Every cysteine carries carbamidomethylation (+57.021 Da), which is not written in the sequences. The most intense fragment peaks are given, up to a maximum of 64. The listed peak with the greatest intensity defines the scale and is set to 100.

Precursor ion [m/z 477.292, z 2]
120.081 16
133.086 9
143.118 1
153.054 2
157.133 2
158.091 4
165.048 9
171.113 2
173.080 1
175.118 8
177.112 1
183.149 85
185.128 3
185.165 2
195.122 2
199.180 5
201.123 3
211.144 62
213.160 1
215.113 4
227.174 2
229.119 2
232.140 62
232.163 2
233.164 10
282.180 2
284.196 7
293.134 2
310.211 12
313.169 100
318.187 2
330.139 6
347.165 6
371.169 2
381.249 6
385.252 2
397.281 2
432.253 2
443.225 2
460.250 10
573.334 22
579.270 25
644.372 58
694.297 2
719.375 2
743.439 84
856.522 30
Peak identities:
175.118 → y1 +R
232.140 → y2 +G
347.165 → y3 +D
460.250 → y4 +L
573.334 → y5 +L
644.372 → y6 +A
743.439 → y7 +V
856.522 → y8 +L
211.144 → b2 +PL
310.211 → b3 +V
381.249 → b4 +A
158.091 → y1-NH3
215.113 → y2-NH3
330.139 → y3-NH3
443.225 → y4-NH3
183.149 → a2
143.118 → int. VA-CO
157.133 → int. AL-CO
171.113 → int. VA
185.128 → int. AL
185.165 → int. LV-CO
199.180 → int. LL-CO
201.123 → int. LD-CO
213.160 → int. LV
227.174 → int. LL
229.119 → int. LD
284.196 → int. LVA
397.281 → int. LVAL
Putative IDs: {"PLVALLDGR": "confident, 99%"}
Formula: C43H76N12O12
Theoretical neutral mass: 952.5706 Da
Share of listed intensity explained: 72%
Bond coverage: 8 of 8
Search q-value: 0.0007
Order not shown by the fragments: none

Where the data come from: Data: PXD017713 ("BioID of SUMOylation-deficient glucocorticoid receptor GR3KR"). Taxonomy: Homo sapiens. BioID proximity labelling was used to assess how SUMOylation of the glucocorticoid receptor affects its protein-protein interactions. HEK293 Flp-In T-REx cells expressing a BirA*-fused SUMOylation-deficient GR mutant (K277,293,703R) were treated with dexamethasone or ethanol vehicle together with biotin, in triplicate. Proteins were proteolysed with trypsin. The mass spectrometer used was LTQ Orbitrap Elite, with HCD as the fragmentation method.